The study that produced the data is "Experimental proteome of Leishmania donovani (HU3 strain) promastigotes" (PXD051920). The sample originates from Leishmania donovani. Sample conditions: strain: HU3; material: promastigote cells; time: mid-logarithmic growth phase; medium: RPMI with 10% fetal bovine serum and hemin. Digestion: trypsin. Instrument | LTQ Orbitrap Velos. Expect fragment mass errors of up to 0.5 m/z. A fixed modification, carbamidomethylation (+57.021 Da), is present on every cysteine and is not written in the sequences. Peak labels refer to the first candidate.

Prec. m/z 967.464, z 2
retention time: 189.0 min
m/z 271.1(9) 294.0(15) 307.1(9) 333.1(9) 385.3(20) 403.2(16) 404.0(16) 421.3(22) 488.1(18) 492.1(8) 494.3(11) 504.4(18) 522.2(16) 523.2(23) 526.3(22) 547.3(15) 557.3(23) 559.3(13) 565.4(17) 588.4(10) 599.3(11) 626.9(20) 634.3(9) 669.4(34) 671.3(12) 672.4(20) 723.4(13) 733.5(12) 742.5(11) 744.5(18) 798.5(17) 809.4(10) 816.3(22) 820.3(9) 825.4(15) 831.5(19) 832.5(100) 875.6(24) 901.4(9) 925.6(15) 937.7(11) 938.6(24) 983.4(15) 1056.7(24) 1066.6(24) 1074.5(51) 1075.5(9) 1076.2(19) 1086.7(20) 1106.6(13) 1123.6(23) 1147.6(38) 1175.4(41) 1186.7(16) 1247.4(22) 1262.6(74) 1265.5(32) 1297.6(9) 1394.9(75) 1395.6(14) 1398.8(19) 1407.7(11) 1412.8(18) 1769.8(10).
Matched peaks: 307.1 (y2); 403.2 (y3-H2O); 421.3 (y3); 504.4 (y4-H2O); 522.2 (y4); 559.3 (b5); 588.4 (y9++); 669.4 (y5); 672.4 (b6); 809.4 (y13++); 832.5 (y6); 1074.5 (y8); 1075.5 (y8 isotope); 1175.4 (y9); 1262.6 (y10); 1265.5 (b11); 1394.9 (b12-H2O); 1412.8 (b12); 1769.8 (b15-H2O)
Candidate: GVCELLSTIEYFTNCK
Estimated probability: 99%
Modified residues: only the fixed ones
Molecular formula: C84H132N20O28S2
Bond coverage: 10 of 15
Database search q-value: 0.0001
Order not shown by the fragments: G1-C3, E4-L5, I9-E10, C15-K16